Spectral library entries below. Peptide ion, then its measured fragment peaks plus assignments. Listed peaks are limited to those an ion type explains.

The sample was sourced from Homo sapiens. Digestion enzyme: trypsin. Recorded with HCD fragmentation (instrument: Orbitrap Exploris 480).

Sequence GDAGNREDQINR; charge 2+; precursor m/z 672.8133
• (112.087, 31) [immonium R-17]
• (158.092, 26) [y1-17]
• (175.118, 177) [y1]
• (272.135, 65) [y2-17]
• (289.161, 49) [y2]
• (402.247, 26) [y3]
• (513.280, 28) [y4-17]
• (530.303, 247) [y4]
• (577.786, 26) [y10-18^2+]
• (578.278, 91) [y10-17^2+]
• (586.790, 1000) [y10^2+]
• (645.330, 66) [y5]
• (663.810, 39) [parent-18^2+]
• (664.302, 134) [parent-17^2+]
• (774.371, 75) [y6]
• (913.440, 27) [y7-17]
• (943.383, 68) [b9]
• (1028.473, 35) [a10]
• (1056.467, 30) [b10]
• (1084.511, 43) [y9-17]
• (1170.512, 53) [b11]
Estimated confidence: 0.99